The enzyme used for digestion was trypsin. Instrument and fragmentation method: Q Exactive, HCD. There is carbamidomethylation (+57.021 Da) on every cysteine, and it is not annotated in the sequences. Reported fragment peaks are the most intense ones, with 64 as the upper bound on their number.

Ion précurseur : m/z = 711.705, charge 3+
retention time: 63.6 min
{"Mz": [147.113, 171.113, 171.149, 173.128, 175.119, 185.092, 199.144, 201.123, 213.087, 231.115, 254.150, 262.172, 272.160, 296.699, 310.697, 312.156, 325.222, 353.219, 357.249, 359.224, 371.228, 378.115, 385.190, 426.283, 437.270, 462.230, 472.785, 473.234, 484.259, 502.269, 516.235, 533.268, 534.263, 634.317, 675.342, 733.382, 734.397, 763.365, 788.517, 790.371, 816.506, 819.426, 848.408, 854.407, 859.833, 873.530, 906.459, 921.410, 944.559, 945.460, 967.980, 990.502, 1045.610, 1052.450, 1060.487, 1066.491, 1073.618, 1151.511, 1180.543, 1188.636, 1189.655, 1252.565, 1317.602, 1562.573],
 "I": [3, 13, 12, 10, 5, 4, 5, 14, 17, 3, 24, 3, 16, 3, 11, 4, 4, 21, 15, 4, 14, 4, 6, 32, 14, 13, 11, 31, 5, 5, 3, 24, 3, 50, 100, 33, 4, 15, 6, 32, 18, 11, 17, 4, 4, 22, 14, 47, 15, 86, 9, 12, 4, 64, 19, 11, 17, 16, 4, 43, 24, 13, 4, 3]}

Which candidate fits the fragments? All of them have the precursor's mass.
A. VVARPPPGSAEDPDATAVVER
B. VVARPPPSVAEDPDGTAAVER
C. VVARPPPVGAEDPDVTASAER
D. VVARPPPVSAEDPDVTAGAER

(C)
Tally of matched b and y ions: 8 for A, 8 for B, 24 for C and 10 for D.

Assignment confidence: very high, 99%
Assignments:
175.119: y1
462.230: y4
533.268: y5
634.317: y6
733.382: y7
848.408: y8
945.460: y9
473.234: y9^2
1060.487: y10
1317.602: y13
854.407: y17^2
967.980: y19^2
199.144: b2
426.283: b4
262.172: b5^2
310.697: b6^2
359.224: b7^2
816.506: b8
873.530: b9
437.270: b9^2
944.559: b10
472.785: b10^2
1073.618: b11
1188.636: b12
516.235: y5-17
906.459: b19-18^2
171.149: a2
788.517: a8
1045.610: a11
171.113: internal VA
173.128: internal VT-28
185.092: internal DP-28
201.123: internal VT
213.087: internal DP
254.150: internal PVG
272.160: internal VTA
312.156: internal PDV